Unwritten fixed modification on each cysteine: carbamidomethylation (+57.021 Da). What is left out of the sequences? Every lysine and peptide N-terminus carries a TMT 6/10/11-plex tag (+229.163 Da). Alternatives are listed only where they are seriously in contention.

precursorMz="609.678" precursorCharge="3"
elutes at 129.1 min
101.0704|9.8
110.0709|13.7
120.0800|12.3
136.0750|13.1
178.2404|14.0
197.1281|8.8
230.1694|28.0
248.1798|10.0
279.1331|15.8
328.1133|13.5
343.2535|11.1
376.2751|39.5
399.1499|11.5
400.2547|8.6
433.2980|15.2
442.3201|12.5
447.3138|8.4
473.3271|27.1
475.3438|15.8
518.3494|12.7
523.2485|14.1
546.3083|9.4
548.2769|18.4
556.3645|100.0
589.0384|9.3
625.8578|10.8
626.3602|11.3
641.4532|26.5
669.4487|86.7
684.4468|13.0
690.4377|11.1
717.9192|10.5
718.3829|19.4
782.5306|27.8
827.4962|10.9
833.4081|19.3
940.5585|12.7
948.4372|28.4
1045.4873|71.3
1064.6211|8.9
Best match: IVNLLPDDAVNSATR
Probability correct: 0.99
Elemental formula: C76[13C]4H136N21[15N]O26
Calculated monoisotopic mass: 1826.0101 Da
Bonds covered: 9 of 14
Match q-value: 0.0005
From protein: Serpin B10 (SERPINB10, A0ABI7X796)
Protein positions: 165-179
Measured neutral mass: 1826.012 Da
What each peak is:
101.0704|9.8 <?>
110.0709|13.7 <?>
120.0800|12.3 <?>
136.0750|13.1 <?>
178.2404|14.0 <?>
197.1281|8.8 <?>
230.1694|28.0 <tag ion>
248.1798|10.0 <?>
279.1331|15.8 <?>
328.1133|13.5 <PDD internal>
343.2535|11.1 <b1>
376.2751|39.5 <?>
399.1499|11.5 <PDDA internal>
400.2547|8.6 <?>
433.2980|15.2 <?>
442.3201|12.5 <b2>
447.3138|8.4 <?>
473.3271|27.1 <?>
475.3438|15.8 <?>
518.3494|12.7 <?>
523.2485|14.1 <y10²⁺>
546.3083|9.4 <?>
548.2769|18.4 <y5>
556.3645|100.0 <b3>
589.0384|9.3 <?>
625.8578|10.8 <?>
626.3602|11.3 <?>
641.4532|26.5 <a4>
669.4487|86.7 <b4>
684.4468|13.0 <?>
690.4377|11.1 <?>
717.9192|10.5 <?>
718.3829|19.4 <y7>
782.5306|27.8 <b5>
827.4962|10.9 <?>
833.4081|19.3 <y8>
940.5585|12.7 <?>
948.4372|28.4 <y9>
1045.4873|71.3 <y10>
1064.6211|8.9 <?>

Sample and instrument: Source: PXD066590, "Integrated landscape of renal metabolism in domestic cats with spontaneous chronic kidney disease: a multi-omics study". The analysed material came from Felis catus. Sample conditions: material: kidney cortex. Protease for the digest: trypsin. Recorded on Orbitrap Fusion Lumos.